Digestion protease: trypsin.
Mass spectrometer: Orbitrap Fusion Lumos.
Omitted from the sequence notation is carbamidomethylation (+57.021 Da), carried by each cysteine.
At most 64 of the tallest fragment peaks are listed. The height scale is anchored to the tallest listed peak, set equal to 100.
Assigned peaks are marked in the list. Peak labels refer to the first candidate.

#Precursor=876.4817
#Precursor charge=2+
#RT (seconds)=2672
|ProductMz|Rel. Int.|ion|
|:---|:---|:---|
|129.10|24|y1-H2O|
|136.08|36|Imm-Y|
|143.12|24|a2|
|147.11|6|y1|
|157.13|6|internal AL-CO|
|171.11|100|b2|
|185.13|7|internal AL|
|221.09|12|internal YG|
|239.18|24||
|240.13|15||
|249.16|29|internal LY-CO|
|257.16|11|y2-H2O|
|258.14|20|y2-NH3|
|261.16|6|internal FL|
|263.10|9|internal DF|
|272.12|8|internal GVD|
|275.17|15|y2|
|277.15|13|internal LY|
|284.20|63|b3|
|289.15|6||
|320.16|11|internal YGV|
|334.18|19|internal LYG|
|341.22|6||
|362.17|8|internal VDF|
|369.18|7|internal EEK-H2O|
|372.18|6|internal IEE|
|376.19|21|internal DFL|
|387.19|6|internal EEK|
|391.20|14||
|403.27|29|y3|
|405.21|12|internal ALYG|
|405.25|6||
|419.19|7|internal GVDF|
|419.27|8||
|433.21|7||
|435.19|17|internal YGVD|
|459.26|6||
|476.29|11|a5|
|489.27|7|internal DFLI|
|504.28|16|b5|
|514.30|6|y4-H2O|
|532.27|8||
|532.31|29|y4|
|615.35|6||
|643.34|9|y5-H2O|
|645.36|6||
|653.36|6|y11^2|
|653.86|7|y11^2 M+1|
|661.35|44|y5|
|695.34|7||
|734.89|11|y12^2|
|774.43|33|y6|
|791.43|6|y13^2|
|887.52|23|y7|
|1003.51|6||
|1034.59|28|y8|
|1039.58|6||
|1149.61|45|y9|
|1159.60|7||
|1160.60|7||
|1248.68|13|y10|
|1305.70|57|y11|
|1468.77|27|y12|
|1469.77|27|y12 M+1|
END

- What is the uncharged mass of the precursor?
  1750.949 Da, from (m/z − 1.00728) × 2.

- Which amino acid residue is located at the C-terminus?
  Lysine, i.e. K.

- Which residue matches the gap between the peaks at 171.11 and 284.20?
  The residue mass of leucine or isoleucine (L/I) is 113.08, which matches the gap of 113.09.

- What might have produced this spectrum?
  VALYGVDFLIEEKQK
Estimated confidence: firm, 99%

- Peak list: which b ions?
  b2, b3 and b5.

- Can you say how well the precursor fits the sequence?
  Theory gives m/z 876.4825; the error is then -1.0 ppm.